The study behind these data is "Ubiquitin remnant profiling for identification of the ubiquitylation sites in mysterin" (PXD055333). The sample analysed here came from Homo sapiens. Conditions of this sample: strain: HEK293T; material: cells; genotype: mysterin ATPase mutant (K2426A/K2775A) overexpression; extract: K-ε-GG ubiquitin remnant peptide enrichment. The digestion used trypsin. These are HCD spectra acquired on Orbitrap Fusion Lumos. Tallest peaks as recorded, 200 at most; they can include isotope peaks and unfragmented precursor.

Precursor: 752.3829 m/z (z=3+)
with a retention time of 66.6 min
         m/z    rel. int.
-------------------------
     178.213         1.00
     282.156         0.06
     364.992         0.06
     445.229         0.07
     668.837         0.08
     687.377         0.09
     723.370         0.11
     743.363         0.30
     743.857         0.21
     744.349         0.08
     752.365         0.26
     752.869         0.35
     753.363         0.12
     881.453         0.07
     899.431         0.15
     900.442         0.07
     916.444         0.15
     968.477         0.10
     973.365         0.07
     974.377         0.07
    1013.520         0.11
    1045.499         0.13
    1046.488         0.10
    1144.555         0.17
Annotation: 687.377 y6, 916.444 y8, 1045.499 y9, 1144.555 y10, 445.229 b3, 899.431 b7, 900.442 b7+i
Peptide call: MAK[GG]PEEVLVVENDQGEVVR
Assignment confidence: 90%
Modifications: a diglycine remnant of ubiquitin on K3
Calculated monoisotopic mass: 2254.1263 Da
Intensity explained: 21%
Bond coverage: 6 of 18
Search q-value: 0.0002
Species: Homo sapiens